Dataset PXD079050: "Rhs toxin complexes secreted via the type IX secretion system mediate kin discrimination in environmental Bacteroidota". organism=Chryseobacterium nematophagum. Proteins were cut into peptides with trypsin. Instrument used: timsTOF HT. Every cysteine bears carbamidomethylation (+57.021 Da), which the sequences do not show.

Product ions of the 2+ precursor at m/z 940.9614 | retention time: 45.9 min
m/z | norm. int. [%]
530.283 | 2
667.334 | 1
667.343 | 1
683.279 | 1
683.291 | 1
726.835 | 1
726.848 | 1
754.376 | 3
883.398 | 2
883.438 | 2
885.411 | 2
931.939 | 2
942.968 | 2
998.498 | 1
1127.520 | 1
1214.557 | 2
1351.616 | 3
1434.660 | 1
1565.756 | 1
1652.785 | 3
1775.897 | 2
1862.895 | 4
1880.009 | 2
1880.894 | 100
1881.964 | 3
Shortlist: {"DLSLTHSMISLGSCTMK": "99%"}
Mods: only the fixed ones | Elemental formula: C77H133N21O27S3 | Calculated monoisotopic mass: 1879.8842 Da | Mass error: +12.8 ppm | Bonds covered: 10 of 16 | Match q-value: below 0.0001 | From protein: glycine dehydrogenase (aminomethyl-transferring) (gcvP, A0A3M7TGG4) | Organism: Chryseobacterium nematophagum | Neutral mass: 1879.908 Da
Peak identities: b5 530.28, b6 667.34, y6 683.29, y13²⁺ 726.84, b7 754.38, y8 883.40, y16²⁺ 883.44, b8 885.41, p-H2O²⁺ 931.94, b9 998.50, y10 1127.52, y11 1214.56, y12 1351.62, y13-H2O 1434.66, y14 1565.76, y15 1652.79, p 1880.89